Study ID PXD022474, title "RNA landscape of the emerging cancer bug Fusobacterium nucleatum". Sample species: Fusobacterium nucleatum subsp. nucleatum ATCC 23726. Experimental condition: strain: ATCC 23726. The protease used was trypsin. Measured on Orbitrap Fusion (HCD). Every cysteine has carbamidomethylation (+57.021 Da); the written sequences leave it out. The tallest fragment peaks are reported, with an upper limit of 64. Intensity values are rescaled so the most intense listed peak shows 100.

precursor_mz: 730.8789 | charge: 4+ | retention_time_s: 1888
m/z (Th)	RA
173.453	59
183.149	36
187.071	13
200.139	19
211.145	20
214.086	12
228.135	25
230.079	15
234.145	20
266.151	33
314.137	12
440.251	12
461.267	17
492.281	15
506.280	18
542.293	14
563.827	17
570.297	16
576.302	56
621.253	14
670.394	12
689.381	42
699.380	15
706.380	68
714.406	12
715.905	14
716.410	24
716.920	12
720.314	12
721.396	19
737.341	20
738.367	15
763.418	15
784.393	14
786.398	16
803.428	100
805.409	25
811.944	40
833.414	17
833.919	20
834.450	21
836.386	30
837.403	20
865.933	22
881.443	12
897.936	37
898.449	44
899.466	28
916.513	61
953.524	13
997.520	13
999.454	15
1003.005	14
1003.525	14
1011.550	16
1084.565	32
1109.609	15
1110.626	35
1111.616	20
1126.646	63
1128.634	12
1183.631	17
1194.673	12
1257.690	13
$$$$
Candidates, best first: {"KKGENLNNLVFM[+15.9949]GM[+15.9949]GEPLLNIDNLSK": "very likely"}
Molecular formula: C126H210N34O41S2 | Mass error: +1.1 ppm | Backbone bonds with an ion: 12 of 25 | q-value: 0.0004 | Order taken from the database: K1-L6, N7-L9, M12-G15, P17-L18, N23-L24, S25-K26
Peak annotations: {"y7": 803.428, "y10": 1126.646, "y8": 916.513, "y5": 576.302, "y6": 689.381, "b16²⁺": 897.936, "b10": 1110.626, "y8-NH3": 899.466, "b15²⁺ iso1": 833.919, "y2": 234.145, "b9²⁺": 506.280, "y10²⁺": 563.827, "y4": 461.267, "b15²⁺": 833.414, "y7-NH3": 786.398, "b9": 1011.550, "y10-NH3": 1109.609, "b18²⁺": 1003.005, "b11": 1257.690, "b6": 670.394, "b8-NH3": 881.443}